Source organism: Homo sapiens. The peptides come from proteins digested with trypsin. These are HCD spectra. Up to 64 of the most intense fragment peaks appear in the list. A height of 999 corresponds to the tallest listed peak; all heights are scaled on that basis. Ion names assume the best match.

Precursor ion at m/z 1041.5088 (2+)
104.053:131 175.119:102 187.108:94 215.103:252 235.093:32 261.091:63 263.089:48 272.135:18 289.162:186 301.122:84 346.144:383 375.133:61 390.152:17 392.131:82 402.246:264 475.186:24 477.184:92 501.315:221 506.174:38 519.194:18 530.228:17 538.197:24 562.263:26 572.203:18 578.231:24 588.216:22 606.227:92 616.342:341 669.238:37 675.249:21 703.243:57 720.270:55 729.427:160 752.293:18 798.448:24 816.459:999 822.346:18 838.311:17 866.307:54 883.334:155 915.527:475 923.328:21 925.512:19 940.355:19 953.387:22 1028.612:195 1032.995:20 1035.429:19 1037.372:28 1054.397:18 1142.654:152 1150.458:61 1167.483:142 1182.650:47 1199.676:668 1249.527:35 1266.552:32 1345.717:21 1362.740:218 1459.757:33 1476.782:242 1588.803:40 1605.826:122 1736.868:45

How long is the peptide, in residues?
Length: 18 residues.

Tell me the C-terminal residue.
R, that is, arginine.

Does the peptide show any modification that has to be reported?
The answer is no.

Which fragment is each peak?
104.053 is imm. M, 175.119 is y1, 187.108 is a2, 215.103 is b2, 235.093 is MM-28 internal, 261.091 is ME internal, 263.089 is MM internal, 272.135 is y2-17, 289.162 is y2, 346.144 is b3, 375.133 is MEN internal, 392.131 is MME internal, 402.246 is y3, 477.184 is b4, 501.315 is y4, 506.174 is MMEN internal, 538.197 is MENY internal, 578.231 is a5, 588.216 is b5-18, 606.227 is b5, 616.342 is y5, 703.243 is b6-17, 720.270 is b6, 729.427 is y6, 798.448 is y7-18, 816.459 is y7, 866.307 is b7-17, 883.334 is b7, 915.527 is y8, 923.328 is b8-17, 940.355 is b8, 1028.612 is y9, 1032.995 is prec-17^2, 1037.372 is b9-17, 1054.397 is b9, 1142.654 is y10, 1150.458 is b10-17, 1167.483 is b10, 1182.650 is y11-17, 1199.676 is y11, 1249.527 is b11-17, 1266.552 is b11, 1345.717 is y12-17, 1362.740 is y12, 1459.757 is y13-17, 1476.782 is y13, 1588.803 is y14-17, 1605.826 is y14, 1736.868 is y15

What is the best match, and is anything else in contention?
DVMMENYGNLVSLDVLNR [0.99]